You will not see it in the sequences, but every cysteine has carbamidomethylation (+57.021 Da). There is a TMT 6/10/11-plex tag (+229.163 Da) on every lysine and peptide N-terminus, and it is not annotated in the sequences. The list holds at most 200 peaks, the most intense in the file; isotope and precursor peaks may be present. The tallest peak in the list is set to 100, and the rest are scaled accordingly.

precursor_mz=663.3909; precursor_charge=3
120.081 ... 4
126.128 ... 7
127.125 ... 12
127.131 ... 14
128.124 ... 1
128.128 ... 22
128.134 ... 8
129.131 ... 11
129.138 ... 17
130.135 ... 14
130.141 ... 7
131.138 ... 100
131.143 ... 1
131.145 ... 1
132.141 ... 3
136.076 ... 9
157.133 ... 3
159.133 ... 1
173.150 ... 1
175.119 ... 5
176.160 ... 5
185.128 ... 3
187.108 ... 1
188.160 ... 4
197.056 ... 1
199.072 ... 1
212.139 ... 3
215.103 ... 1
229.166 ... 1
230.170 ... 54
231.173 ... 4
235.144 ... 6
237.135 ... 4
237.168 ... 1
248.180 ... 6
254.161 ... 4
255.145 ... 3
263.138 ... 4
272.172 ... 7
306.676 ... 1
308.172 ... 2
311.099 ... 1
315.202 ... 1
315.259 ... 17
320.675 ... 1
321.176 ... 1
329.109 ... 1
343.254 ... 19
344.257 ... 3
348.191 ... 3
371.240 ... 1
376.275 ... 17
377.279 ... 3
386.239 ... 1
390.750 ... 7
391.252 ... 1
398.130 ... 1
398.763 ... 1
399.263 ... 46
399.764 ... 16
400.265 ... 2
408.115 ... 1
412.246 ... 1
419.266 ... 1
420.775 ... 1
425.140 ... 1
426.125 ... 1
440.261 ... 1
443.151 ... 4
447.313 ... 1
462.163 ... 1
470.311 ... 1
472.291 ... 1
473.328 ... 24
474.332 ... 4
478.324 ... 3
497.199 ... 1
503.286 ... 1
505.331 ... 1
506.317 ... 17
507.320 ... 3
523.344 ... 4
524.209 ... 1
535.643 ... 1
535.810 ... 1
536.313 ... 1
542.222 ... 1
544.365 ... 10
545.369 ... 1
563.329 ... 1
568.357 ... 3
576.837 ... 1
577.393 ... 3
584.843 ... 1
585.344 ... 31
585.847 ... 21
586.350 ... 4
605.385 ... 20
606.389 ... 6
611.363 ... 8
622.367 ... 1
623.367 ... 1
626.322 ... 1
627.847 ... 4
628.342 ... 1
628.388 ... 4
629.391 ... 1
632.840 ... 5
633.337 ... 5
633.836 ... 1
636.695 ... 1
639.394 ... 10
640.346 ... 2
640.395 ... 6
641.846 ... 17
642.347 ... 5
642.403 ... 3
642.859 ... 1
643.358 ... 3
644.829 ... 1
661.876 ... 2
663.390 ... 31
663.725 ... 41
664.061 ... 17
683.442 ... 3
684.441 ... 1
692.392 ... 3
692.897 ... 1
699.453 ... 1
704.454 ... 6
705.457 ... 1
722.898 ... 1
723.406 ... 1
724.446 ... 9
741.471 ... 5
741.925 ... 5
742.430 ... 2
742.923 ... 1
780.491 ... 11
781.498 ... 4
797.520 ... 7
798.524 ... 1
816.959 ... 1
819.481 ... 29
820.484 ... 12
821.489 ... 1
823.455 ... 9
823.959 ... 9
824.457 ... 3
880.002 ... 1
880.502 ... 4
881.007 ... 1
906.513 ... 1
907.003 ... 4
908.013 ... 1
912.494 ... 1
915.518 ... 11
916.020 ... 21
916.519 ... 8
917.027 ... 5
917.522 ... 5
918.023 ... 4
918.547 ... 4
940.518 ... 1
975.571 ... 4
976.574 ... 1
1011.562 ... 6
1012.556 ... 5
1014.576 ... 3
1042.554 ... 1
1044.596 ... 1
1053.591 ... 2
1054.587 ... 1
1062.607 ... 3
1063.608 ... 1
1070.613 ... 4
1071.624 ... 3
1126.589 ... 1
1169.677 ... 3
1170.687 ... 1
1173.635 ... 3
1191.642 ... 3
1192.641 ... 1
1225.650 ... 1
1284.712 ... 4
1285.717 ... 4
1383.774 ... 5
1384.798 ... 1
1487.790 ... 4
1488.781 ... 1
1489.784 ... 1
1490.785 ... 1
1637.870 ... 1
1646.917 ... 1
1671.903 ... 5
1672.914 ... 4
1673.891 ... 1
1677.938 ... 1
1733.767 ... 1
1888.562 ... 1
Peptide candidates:
- IYVVDVGSEPRAPK | 99%
Intensity explained: 73%
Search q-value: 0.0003
Neutral mass: 1987.151 Da
Assignments: 131.138 tag reporter, 230.170 tag ion, 399.263 y5 2+, 663.725 precursor 3+ M+1, 663.390 precursor 3+, 585.344 y9 2+, 819.481 b5, 473.328 y2, 128.128 tag reporter, 585.847 y9 2+ M+1, 605.385 b3, 343.254 b1, 376.275 y1, 664.061 precursor 3+ M+2, 129.138 tag reporter, 315.259 a1, 506.317 b2, 399.764 y5 2+ M+1, 130.135 tag reporter, 127.131 tag reporter, 820.484 b5 M+1, 127.125 tag reporter, 780.491 y5-NH3, 129.131 tag reporter, 544.365 y3, 136.076 Imm-Y, 823.455 y13 2+, 823.959 y13 2+ M+1, 128.134 tag reporter, 390.750 y5-NH3 2+, 797.520 y5, 130.141 tag reporter, 126.128 tag reporter, 704.454 b4, 606.389 b3 M+1, 235.144 int YV-CO, 1383.774 y11, 741.925 y12 2+, 474.332 y2 M+1, 231.173 tag ion M+1, 1284.712 y10, 263.138 int YV, 918.547 b6, 586.350 y9 2+ M+2, 1070.613 y8, 254.161 int PR, 781.498 y5-NH3 M+1, 975.571 b7, 1285.717 y10 M+1, 824.457 y13 2+ M+2, 132.141 tag reporter M+1, 1173.635 b9-H2O, 507.320 b2 M+1, 1062.607 b8, 1169.677 y9, 692.392 y11 2+, 1191.642 b9, 478.324 a2, 1071.624 y8 M+1, 344.257 b1 M+1, 377.279 y1 M+1, 577.393 a3, 683.442 y4-NH3, 742.430 y12 2+ M+1, 400.265 y5 2+ M+2, 1053.591 y8-NH3, 545.369 y3 M+1, 215.103 int VD, 131.143 tag reporter, 642.859 y10 2+, 976.574 b7 M+1, 1192.641 b9 M+1, 1044.596 b8-H2O, 692.897 y11 2+ M+1, 1170.687 y9 M+1, 535.810 y8 2+, 798.524 y5 M+1, 821.489 b5 M+2, 705.457 b4 M+1, 722.898 b11 2+, 723.406 b11 2+ M+1, 576.837 y9-NH3 2+, 684.441 y4-NH3 M+1, 131.145 tag reporter, 536.313 y8 2+ M+1, 391.252 y5-NH3 2+ M+1, 128.124 tag reporter, 1063.608 b8 M+1, 237.168 y2 2+, 187.108 int VD-CO, 1054.587 y8-NH3 M+1

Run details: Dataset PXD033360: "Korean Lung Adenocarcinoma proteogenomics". Sample origin: Homo sapiens. Recorded for this sample: material: lung tissue; clinical group: never-smoker lung adenocarcinoma without EGFR or ALK alteration; extract: tryptic peptides, high-pH reversed-phase fraction, global proteome; fraction: 11. The protease here was trypsin. Fragmentation was carried out by HCD, with Q Exactive as the instrument.